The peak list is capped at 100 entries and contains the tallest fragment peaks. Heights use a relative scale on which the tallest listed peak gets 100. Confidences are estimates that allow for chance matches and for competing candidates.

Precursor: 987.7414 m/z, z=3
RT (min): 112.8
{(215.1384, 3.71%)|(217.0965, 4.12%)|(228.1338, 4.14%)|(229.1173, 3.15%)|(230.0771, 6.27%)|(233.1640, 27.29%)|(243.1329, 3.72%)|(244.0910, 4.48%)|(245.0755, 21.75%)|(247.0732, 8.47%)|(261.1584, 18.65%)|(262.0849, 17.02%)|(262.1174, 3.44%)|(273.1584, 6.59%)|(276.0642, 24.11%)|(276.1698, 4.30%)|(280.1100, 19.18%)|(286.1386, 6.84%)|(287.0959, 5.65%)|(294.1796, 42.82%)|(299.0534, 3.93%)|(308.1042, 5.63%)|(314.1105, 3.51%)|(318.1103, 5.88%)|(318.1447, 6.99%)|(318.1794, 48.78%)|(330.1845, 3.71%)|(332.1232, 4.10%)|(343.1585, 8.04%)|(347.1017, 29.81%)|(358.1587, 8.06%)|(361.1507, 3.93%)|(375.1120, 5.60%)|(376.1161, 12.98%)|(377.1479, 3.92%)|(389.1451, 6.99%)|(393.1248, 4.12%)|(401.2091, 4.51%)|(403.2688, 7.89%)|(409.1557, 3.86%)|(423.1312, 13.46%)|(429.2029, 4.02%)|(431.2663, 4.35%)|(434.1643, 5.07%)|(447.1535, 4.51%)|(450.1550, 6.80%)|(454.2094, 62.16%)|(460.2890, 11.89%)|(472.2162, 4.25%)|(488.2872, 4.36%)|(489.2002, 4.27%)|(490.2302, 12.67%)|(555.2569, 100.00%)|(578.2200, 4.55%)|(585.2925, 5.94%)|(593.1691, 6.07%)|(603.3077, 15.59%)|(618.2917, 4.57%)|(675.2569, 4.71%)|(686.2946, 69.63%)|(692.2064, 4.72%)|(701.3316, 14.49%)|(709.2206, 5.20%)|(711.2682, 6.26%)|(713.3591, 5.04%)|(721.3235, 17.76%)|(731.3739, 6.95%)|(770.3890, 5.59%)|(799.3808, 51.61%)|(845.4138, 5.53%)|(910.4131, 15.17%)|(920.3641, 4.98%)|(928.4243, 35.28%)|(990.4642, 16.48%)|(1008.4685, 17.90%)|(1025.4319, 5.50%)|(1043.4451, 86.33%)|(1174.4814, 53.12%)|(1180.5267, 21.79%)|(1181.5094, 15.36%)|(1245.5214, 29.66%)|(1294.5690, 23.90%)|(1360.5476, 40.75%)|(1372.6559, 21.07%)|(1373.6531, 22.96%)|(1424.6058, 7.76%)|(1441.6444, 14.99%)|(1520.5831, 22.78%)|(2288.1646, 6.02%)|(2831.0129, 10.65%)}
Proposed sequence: IFGLGDQGGYGDNFC[Carbamidomethyl]DAMDELMTC[Carbamidomethyl]FK
Confidence in the match: 99%
Modified residues: carbamidomethylation on C15 and carbamidomethylation on C24
Precursor mass error: -3.4 ppm
Intensity explained: 83%
Bonds covered: 21 of 25
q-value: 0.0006
From protein: Flavodoxin-like domain-containing protein (PANT1444_LOCUS19329, A0A6T7TZC0)
Protein positions: 119-144
Taxon: Phaeocystis antarctica
Observed mass: 2960.202 Da
Order not fixed by the main ion series: I1-F2, G11-D12, F25-K26
Peak labels: 215.1384 internal-EL-CO, 228.1338 internal-GLG, 230.0771 internal-DN, 233.1640 a2, 243.1329 internal-EL, 244.0910 internal-DQ, 245.0755 internal-DE, 247.0732 internal-MD, 261.1584 b2, 262.0849 internal-TC[Carbamidomethyl], 262.1174 internal-NF, 276.0642 internal-C[Carbamidomethyl]D, 276.1698 y2-H2O, 280.1100 internal-FC[Carbamidomethyl]-CO, 286.1386 internal-LGD, 287.0959 internal-GDN, 294.1796 y2, 308.1042 internal-FC[Carbamidomethyl], 318.1103 internal-DAM, 318.1794 b3, 343.1585 internal-GLGD, 347.1017 internal-C[Carbamidomethyl]DA, 358.1587 internal-DEL, 375.1120 internal-MTC[Carbamidomethyl]-H2O, 376.1161 internal-MDE, 393.1248 internal-MTC[Carbamidomethyl], 403.2688 a4, 423.1312 internal-FC[Carbamidomethyl]D, 431.2663 b4, 434.1643 internal-GDNF, 447.1535 internal-AMDE, 454.2094 y3, 460.2890 a5, 488.2872 b5, 489.2002 internal-MDEL, 555.2569 y4, 585.2925 b6-H2O, 603.3077 b6, 686.2946 y5, 713.3591 b7-H2O, 731.3739 b7, 770.3890 b8-H2O, 799.3808 y6, 845.4138 b9, 910.4131 y7-H2O, 928.4243 y7, 990.4642 b10-H2O, 1008.4685 b10, 1025.4319 y8-H2O, 1043.4451 y8, 1174.4814 y9, 1180.5267 b12, 1245.5214 y10, 1294.5690 b13, 1360.5476 y11, 1424.6058 b14-NH3, 1441.6444 b14, 1520.5831 y12

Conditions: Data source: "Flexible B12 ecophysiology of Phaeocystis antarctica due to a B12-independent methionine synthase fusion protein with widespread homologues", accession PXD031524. The origin of the sample is Phaeocystis antarctica. The enzyme used for digestion was trypsin. Instrument of acquisition: Q Exactive.